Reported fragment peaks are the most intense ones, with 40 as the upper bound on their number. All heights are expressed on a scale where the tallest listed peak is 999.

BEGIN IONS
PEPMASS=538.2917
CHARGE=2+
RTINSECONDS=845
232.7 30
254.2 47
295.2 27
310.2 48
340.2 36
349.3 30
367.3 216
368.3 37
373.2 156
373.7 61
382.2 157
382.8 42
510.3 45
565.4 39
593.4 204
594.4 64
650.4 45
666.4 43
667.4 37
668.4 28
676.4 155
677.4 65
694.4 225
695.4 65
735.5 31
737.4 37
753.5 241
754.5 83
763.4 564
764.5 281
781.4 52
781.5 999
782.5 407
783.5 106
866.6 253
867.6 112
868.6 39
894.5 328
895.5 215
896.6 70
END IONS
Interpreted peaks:
254.2	b2
295.2	y2
349.3	b3-H2O
367.3	b3
368.3	b3 13C
382.2	y3
565.4	a5
593.4	b5
666.4	a6
676.4	b6-H2O
694.4	b6
695.4	b6 13C
753.5	a7
763.4	b7-H2O
781.5	b7
782.5	b7 13C
866.6	a8
894.5	b8
895.5	b8 13C
Likeliest peptide: RPLPETSIY, 99%
Modified residues: none | Formula: C49H78N12O15 | Precursor error: -2.0 ppm | Share of listed intensity explained: 74% | Cleavages seen: 6 of 8 | Protein match: NADPH-dependent 1-acyldihydroxyacetone phosphate reductase (AYR1, P40471) | Position in protein: 198-206 | Species: Saccharomyces cerevisiae

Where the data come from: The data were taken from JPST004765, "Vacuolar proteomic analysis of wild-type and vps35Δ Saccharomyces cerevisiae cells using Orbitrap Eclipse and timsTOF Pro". The sample derives from Saccharomyces cerevisiae. Sample conditions: strain: BY4741; material: isolated vacuoles; genotype: wild type; time: stationary phase. Protein cleavage by trypsin. Fragment masses are of low resolution, good to about 0.5 m/z.